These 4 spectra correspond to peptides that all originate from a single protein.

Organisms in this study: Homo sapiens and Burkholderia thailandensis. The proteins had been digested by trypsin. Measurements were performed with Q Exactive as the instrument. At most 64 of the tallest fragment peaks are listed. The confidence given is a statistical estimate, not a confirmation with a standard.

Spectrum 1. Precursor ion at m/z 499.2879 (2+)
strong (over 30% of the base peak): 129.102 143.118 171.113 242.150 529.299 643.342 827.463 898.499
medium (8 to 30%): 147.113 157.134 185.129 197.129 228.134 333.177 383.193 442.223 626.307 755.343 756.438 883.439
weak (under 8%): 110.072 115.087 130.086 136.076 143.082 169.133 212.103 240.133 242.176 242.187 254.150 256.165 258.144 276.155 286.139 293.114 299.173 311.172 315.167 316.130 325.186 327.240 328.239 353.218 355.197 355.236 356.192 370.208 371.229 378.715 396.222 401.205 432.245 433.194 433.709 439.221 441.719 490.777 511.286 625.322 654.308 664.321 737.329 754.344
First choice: VAALNPVGEK
Reliability: 99%
Identified fragments:
y1	147.113
y2	276.155
y3	333.177
y4	432.245
y5	529.299
y6	643.342
y7^2+	378.715
y8	827.463
y9	898.499
b2	171.113
b3	242.150
b4	355.236
y1-H2O	129.102
y1-NH3	130.086
y2-H2O	258.144
y3-H2O	315.167
y5-H2O	511.286
a2	143.118
a4	327.240
prec-NH3^2+	490.777
int AA-CO	115.087
int AA	143.082
int AL-CO	157.134
int PV-CO	169.133
int AL	185.129
int PV	197.129
int NP	212.103
int LN	228.134
int PVG	254.150
int AAL	256.165
int VGE	286.139
int ALN	299.173
int NPV	311.172
int LNP	325.186
int AALN	370.208
int PVGE	383.193
int ALNP	396.222

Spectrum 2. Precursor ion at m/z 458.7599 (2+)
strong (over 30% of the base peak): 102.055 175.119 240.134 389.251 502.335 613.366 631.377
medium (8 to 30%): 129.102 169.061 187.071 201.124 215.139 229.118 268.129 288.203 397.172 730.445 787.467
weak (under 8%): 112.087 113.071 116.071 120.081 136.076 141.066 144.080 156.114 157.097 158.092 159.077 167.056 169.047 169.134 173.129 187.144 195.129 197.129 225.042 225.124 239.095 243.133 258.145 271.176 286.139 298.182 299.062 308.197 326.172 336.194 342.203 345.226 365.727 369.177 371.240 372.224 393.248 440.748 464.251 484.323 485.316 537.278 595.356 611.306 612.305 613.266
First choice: EGVELTLR
Reliability: 99%
Identified fragments:
y1	175.119
y2	288.203
y3	389.251
y4	502.335
y5	631.377
y6	730.445
y6^2+	365.727
y7	787.467
b2	187.071
b3	286.139
y1-NH3	158.092
y2-NH3	271.176
y3-H2O	371.240
y3-NH3	372.224
y4-H2O	484.323
y5-H2O	613.366
b2-H2O	169.061
b3-H2O	268.129
b4-H2O	397.172
b6-H2O	611.306
a1	102.055
a2	159.077
a3	258.145
int GV-CO	129.102
int GV	157.097
int LT-CO	187.144
int LT-H2O	197.129
int VE-CO	201.124
int LT	215.139
int EL-H2O	225.124
int VE	229.118
int EL	243.133
int VEL	342.203
imm(R-NH3)	112.087

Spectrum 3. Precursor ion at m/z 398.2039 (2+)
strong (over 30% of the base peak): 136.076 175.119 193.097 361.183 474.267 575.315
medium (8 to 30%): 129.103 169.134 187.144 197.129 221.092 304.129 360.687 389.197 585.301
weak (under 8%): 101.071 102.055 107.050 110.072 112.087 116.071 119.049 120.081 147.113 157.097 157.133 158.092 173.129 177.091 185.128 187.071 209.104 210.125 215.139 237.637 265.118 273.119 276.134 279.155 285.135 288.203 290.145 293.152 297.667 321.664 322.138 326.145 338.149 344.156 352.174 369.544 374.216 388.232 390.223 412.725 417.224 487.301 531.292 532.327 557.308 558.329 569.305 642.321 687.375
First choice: GYTIADR
Reliability: 98%
Identified fragments:
y1	175.119
y2	290.145
y3	361.183
y4	474.267
y4^2+	237.637
y5	575.315
b2	221.092
b3	322.138
y1-NH3	158.092
y2-NH3	273.119
y3-NH3	344.156
y5-H2O	557.308
y5-H2O^2+	279.155
y6-H2O^2+	360.687
b3-H2O	304.129
a2	193.097
prec-H2O^2+	389.197
int IA-CO	157.133
int IA	185.128
int AD	187.071
int TI-CO	187.144
int TI-H2O	197.129
int TI	215.139
int YT	265.118
imm(R-NH3)	112.087
imm(Y)	136.076

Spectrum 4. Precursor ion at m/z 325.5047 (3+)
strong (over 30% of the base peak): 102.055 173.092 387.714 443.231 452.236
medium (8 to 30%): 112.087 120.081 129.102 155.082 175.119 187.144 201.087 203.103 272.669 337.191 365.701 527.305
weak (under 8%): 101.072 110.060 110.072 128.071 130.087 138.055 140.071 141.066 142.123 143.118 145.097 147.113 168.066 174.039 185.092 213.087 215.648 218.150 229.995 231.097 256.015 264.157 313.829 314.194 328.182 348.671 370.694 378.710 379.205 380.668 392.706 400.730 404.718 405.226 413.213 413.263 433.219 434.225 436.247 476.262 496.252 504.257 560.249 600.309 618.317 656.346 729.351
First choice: AETENVRR
Reliability: 99%
Identified fragments:
y1	175.119
y3^2+	215.648
y4^2+	272.669
y5^2+	337.191
y6^2+	387.714
y7^2+	452.236
b2	201.087
y2-NH3	314.194
y3-NH3	413.263
y4-NH3	527.305
y4-NH3^2+	264.157
y5-NH3	656.346
y5-H2O^2+	328.182
y6-H2O^2+	378.710
y6-NH3^2+	379.205
y7-H2O^2+	443.231
a2	173.092
int ET-CO	203.103
int ET-H2O	213.087
int ET	231.097
imm(E)	102.055
imm(R-NH3)	112.087

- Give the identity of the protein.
  Protein GrpE (grpE, Q2SYZ6, Burkholderia thailandensis).

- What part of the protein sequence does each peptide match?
  AETENVRR (53-60), EGVELTLR (104-111), VAALNPVGEK (122-131), GYTIADR (159-165).

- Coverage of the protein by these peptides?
  Coverage by residue: 33 of 178 (19%).